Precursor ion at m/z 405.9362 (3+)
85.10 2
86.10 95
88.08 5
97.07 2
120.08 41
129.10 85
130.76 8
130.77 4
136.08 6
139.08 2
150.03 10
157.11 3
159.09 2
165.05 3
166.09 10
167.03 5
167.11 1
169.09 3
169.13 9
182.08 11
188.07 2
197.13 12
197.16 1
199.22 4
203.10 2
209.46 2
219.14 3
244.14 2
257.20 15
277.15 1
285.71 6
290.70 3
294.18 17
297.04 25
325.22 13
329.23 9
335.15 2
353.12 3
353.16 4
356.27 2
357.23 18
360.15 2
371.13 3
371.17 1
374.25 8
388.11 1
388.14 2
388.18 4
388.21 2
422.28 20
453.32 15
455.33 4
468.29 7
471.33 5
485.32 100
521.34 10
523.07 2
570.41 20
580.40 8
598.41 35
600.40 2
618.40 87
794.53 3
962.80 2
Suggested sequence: RSIKIPVKKF [0.99]
PTMs: none
Chemical formula: C58H102N16O12
Bond coverage: 8 of 9
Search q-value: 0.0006
Source protein: LysM and putative peptidoglycan-binding domain-containing protein 3 (LYSMD3, Q7Z3D4)
Location: 105-114
Observed mass: 1214.787 Da
Matched peaks:
ion	m/z
y1	166.09
y2	294.18
y3	422.28
y4	521.34
y5	618.40
b2	244.14
b3	357.23
b4	485.32
b5	598.41
b7	794.53
y2-17	277.15
b4-17	468.29
b5-18	580.40
b5-18^2	290.70
a3	329.23
a5	570.41
internal PV-28	169.13
internal PV	197.13
internal KK	257.20
internal PVK	325.22
internal VKK	356.27
internal PVKK	453.32
imm(L/I)	86.10
imm(F)	120.08

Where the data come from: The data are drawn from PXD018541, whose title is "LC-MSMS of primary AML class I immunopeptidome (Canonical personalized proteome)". Taxon: Homo sapiens. Recorded for this sample: material: leukemic blasts; clinical group: acute myeloid leukemia; extract: MHC class I peptides. These are peptides measured without any protease digest. Run on Q Exactive HF.